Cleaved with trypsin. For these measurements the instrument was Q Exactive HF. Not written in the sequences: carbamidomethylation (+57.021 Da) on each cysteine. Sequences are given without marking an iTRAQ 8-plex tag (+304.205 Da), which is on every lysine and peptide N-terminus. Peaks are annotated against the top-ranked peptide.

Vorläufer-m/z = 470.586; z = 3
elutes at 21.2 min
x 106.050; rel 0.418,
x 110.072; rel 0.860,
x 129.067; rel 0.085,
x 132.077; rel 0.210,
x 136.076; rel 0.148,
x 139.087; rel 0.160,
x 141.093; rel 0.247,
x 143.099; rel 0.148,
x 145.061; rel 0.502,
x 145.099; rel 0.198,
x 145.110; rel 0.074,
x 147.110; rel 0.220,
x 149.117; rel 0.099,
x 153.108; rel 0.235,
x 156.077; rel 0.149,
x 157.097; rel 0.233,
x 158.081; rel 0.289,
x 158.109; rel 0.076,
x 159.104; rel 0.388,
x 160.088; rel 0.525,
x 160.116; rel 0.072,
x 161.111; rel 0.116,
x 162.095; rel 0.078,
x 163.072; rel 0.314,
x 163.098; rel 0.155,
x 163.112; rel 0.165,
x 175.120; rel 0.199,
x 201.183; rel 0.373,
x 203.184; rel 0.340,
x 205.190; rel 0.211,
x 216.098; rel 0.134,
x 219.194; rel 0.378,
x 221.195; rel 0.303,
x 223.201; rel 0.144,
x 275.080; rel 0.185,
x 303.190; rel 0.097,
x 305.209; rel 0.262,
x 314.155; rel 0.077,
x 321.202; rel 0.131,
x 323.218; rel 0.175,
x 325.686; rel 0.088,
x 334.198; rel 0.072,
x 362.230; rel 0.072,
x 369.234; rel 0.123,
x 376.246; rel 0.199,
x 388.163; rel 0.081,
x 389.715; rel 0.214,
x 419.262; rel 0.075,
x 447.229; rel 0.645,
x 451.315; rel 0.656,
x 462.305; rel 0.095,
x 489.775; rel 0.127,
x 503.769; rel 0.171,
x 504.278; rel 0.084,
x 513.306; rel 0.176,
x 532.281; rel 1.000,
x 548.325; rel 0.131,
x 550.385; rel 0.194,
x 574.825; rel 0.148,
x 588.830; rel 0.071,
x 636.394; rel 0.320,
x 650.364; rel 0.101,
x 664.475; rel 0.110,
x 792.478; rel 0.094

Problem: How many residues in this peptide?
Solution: Residues: 11.

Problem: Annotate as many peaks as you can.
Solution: 106.050: y1 +S; 163.072: y2 +G; 376.246: b1 +A; 513.306: b2 +H; 650.364: b3 +H; 325.686: b3++; 389.715: b4++ +Q; 447.229: b5++ +D; 503.769: b6++ +L; 532.281: b7++ +G; 145.061: y2-H2O; 216.098: y3-H2O; 110.072: imm H; 305.209: cleaved tag

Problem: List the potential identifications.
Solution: AHHQDLGLAGS - 99%

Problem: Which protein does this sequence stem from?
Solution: Collagen IV NC1 domain-containing protein (C7M84_013054, A0A3R7QIQ8), residues 323 to 333.

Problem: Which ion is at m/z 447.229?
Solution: The peak at m/z 447.229 is b5++: the first 5 residues (AHHQD), charge 2+.